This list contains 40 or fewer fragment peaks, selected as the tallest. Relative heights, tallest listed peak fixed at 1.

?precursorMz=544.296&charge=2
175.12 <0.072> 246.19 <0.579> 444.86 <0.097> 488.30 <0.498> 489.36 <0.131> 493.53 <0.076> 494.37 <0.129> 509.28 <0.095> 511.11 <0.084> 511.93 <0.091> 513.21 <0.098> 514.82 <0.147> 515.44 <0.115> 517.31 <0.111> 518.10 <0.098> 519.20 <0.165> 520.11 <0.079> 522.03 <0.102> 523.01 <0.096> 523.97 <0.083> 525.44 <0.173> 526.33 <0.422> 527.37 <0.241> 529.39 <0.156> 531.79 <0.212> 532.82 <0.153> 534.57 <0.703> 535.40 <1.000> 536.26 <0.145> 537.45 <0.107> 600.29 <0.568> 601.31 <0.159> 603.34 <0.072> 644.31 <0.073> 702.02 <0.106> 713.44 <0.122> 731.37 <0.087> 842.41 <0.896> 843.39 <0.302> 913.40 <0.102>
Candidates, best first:
- ISRQDLEAR (confidence 0.99)
Elemental formula: C44H78N16O16; Calculated monoisotopic mass: 1086.5782 Da; Intensity explained: 52%; Bond coverage: 6 of 8; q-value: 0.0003; Neutral mass: 1086.577 Da; Order not shown by the fragments: I1-R3
Ion assignments:
175.12: y(1)
246.19: y(2)
488.30: y(4)
489.36: y(4) M+1
535.40: precursor-H2O(2+)
600.29: b(5)
601.31: b(5) M+1
603.34: y(5)
713.44: b(6)
731.37: y(6)
842.41: b(7)
843.39: b(7) M+1
913.40: b(8)

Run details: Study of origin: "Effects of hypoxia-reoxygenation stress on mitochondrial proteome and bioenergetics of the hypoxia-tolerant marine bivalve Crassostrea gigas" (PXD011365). The sample was sourced from Magallana gigas. The sample: material: gill mitochondria; extract: phosphoprotein-enriched mitochondrial proteins. Proteolysis was carried out with trypsin. Expect fragment mass errors of up to 0.5 m/z.